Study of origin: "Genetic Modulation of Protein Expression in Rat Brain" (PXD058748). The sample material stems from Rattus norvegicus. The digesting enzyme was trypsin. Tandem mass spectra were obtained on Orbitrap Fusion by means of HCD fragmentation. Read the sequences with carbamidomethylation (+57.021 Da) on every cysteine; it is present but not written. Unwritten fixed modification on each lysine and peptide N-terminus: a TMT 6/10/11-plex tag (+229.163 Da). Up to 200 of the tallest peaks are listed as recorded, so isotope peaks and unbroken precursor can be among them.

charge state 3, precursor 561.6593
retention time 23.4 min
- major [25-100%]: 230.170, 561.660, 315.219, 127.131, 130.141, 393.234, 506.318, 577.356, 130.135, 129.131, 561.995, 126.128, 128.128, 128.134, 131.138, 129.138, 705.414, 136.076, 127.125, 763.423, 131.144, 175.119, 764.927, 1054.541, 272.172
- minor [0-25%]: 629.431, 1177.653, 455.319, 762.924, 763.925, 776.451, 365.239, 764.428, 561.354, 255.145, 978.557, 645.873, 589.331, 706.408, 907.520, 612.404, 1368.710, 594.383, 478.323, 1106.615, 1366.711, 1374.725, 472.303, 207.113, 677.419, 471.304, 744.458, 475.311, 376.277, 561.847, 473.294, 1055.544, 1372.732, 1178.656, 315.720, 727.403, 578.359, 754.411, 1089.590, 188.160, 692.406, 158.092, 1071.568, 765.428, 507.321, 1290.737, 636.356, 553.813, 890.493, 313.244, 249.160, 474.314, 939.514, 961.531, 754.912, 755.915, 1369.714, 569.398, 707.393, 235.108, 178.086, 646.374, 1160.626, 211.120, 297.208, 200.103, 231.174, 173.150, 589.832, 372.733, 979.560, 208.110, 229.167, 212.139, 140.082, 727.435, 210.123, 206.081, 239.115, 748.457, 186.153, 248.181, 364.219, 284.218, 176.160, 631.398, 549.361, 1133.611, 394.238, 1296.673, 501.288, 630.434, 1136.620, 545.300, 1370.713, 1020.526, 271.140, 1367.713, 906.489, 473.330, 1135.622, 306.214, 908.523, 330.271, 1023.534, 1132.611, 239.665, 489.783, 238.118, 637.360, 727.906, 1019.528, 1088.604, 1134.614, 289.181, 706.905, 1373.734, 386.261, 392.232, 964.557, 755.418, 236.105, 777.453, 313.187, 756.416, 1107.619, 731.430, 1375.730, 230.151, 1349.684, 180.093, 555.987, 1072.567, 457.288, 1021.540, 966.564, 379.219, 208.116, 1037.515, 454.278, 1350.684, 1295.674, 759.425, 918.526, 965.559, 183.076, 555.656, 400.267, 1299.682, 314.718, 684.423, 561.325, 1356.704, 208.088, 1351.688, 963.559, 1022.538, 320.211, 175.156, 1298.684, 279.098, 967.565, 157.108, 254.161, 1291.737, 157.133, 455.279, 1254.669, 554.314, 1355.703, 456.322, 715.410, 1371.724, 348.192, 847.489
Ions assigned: y1 (175.12) | y2 (272.17) | y3 (629.43) | y3²⁺ (315.22) | y4 (744.46) | y4²⁺ (372.73) | y5 (907.52) | y6 (978.56) | y6²⁺ (489.78) | y7 (1106.62) | y7²⁺ (553.81) | y8 (1177.65) | y8²⁺ (589.33) | y9 (1290.74) | y9²⁺ (645.87) | b1 (393.23) | b2 (506.32) | b3 (577.36) | b4 (705.41) | b5 (776.45) | b6 (939.51) | b7 (1054.54) | b8²⁺ (706.41) | y1-H2O (157.11) | y1-NH3 (158.09) | y2-H2O (254.16) | y2-NH3 (255.15) | y3-NH3 (612.40) | y4-NH3 (727.44) | y4-NH3²⁺ (364.22) | y5-NH3 (890.49) | y6-NH3 (961.53) | y7-H2O (1088.60) | y7-NH3 (1089.59) | y7-NH3²⁺ (545.30) | y8-NH3 (1160.63) | b5-NH3 (759.43) | b7-NH3 (1037.52) | a1 (365.24) | a2 (478.32) | a3 (549.36) | a4 (677.42) | a5 (748.46) | p-H2O³⁺ (555.66) | p-NH3³⁺ (555.99) | p³⁺ (561.66) | internal-AQ (200.10) | internal-AY-CO (207.11) | internal-AY (235.11) | internal-AQA (271.14) | internal-YD (279.10) | internal-IAQ (313.19) | internal-KP (455.32) | internal-DK (473.29) | internal-YDK (636.36) | internal-AYDK (707.39) | imm(Y) (136.08) | whole tag (230.17) | reporter (126.13) | reporter (127.13) | reporter (127.13) | reporter (128.13) | reporter (128.13) | reporter (129.13) | reporter (129.14) | reporter (130.14) | reporter (130.14) | reporter (131.14) | reporter (131.14) | internal-AY-CO M+1 (208.12) | whole tag M+1 (231.17) | y3²⁺ M+1 (315.72) | b1 M+1 (394.24) | internal-KP M+1 (456.32) | b2 M+1 (507.32) | y7²⁺ M+1 (554.31) | p³⁺ M+1 (562.00) | b3 M+1 (578.36) | y8²⁺ M+1 (589.83) | y3 M+1 (630.43) | internal-YDK M+1 (637.36) | y9²⁺ M+1 (646.37) | b8²⁺ M+1 (706.91) | b5 M+1 (777.45) | y5 M+1 (908.52) | y6 M+1 (979.56) | b7 M+1 (1055.54) | y7 M+1 (1107.62) | y8 M+1 (1178.66) | y9 M+1 (1291.74)
Best candidate: YIAQAYDKPR
Estimated confidence: 99%
Mods: only the fixed ones
Formula: C72[13C]8H125N17[15N]2O20
Calculated monoisotopic mass: 1681.9557 Da
Bond coverage: 9 of 9
Protein: Heat shock protein 75 kDa, mitochondrial (Trap1, Q5XHZ0)
Location: 319-328
Organism: Rattus norvegicus